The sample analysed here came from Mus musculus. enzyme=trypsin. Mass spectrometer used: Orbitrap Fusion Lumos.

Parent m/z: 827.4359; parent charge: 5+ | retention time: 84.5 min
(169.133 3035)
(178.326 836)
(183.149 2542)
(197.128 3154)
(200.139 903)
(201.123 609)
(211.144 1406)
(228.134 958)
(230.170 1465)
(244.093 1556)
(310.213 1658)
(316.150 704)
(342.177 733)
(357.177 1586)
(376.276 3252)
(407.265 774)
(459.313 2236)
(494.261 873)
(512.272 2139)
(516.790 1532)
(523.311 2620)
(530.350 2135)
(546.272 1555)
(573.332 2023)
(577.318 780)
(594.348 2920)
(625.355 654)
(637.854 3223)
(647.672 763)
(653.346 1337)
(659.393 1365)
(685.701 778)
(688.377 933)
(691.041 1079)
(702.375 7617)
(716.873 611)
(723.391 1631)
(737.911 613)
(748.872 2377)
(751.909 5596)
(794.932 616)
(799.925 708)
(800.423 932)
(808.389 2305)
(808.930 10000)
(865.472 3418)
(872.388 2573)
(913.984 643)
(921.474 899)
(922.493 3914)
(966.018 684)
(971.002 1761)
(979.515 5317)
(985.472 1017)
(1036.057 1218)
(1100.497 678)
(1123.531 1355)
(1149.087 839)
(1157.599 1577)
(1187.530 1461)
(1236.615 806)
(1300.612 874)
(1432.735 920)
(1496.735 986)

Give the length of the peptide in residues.
30 residues in total.

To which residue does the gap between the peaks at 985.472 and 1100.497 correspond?
Gap of 115.025 observed, consistent with residue mass 115.027 for aspartate (D).

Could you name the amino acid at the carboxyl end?
Lysine, written K.

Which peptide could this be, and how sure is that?
[TMT6plex]-SNDK[TMT6plex]ELEEVNLNNIQDIPIPVLSDLC[Methylthio]EAM[Oxidation]K[TMT6plex]
How sure: 99%
Also possible: none

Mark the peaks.
808.930 = b10²⁺, 702.375 = b8²⁺, 751.909 = b9²⁺, 979.515 = b13²⁺, 922.493 = b12²⁺, 865.472 = b11²⁺, 376.276 = y1, 637.854 = b7²⁺, 197.128 = internal PV, 169.133 = internal PV-CO, 594.348 = y3, 523.311 = y2, 872.388 = y5, 183.149 = internal IP-CO, 748.872 = y11²⁺, 808.389 = y5-CH4SO, 459.313 = y2-CH4SO, 512.272 = internal PVLSD, 530.350 = y3-CH4SO, 573.332 = b6²⁺, 971.002 = b13-NH3²⁺, 310.213 = internal IPV, 723.391 = y4, 357.177 = internal IQD, 1157.599 = b16²⁺, 244.093 = internal QD, 546.272 = b3, 516.790 = b5²⁺, 230.170 = whole tag, 1187.530 = y8, 211.144 = internal IP, 659.393 = y4-CH4SO, 1123.531 = y8-CH4SO, 1036.057 = b14²⁺, 985.472 = y6, 1496.735 = y11, 228.134 = internal NL, 800.423 = b10-NH3²⁺, 1432.735 = y11-CH4SO, 200.139 = internal NL-CO, 921.474 = y6-CH4SO, 1300.612 = y9, 1149.087 = b16-NH3²⁺, 1236.615 = y9-CH4SO, 577.318 = y3-NH3, 407.265 = internal PIPV, 342.177 = internal NLN, 799.925 = b10-H2O²⁺, 316.150 = internal LSD, 1100.497 = y7, 625.355 = internal PVLSDL, 913.984 = b12-NH3²⁺, 716.873 = y11-CH4SO²⁺, 201.123 = internal LS

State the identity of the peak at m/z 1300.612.
The signal at m/z 1300.612 is annotated y9: the last 9 residues (LSDLCEAMK), charge 1+.

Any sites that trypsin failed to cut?
Total missed: 1 (after K4).

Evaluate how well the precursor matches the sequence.
The error is +1.9 ppm relative to the theoretical m/z of 827.4343.

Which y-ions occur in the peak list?
y1, y2, y3, y4, y5, y6, y7, y8, y9 and y11.